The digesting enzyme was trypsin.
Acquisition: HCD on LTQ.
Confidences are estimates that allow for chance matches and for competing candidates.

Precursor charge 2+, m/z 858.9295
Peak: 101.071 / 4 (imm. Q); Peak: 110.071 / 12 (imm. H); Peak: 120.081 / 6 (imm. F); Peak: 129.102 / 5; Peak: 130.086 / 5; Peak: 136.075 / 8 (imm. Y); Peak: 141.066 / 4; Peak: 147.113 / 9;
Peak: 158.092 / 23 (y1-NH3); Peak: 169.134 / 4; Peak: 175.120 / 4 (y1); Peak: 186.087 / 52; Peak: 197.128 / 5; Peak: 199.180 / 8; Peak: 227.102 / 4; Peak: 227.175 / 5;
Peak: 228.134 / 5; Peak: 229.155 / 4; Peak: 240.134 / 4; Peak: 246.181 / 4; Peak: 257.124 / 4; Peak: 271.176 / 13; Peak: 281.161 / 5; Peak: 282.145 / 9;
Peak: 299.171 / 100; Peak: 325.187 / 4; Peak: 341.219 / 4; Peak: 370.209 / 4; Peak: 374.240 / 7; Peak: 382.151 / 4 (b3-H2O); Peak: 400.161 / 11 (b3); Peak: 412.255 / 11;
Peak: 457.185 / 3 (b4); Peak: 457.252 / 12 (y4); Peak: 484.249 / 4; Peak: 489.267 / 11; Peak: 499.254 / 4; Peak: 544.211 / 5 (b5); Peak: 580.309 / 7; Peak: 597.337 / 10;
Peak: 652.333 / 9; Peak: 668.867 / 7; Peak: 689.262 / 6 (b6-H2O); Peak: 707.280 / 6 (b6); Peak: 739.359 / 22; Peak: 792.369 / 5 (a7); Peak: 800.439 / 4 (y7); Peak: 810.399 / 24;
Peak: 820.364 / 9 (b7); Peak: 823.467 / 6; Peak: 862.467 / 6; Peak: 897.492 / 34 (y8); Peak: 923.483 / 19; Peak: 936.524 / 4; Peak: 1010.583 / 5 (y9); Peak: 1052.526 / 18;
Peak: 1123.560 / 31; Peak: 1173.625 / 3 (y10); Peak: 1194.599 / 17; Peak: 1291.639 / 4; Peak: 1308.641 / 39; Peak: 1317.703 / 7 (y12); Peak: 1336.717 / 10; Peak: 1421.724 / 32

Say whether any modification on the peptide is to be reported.
Modifications to report: none.

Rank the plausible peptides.
DFHGSYLPPFVPGQR
Posterior probability: 0.99

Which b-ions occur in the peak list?
b3, b4, b5, b6 and b7.

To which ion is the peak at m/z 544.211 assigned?
At m/z 544.211 the ion is b5, which denotes the first 5 residues (DFHGS), charge 1+.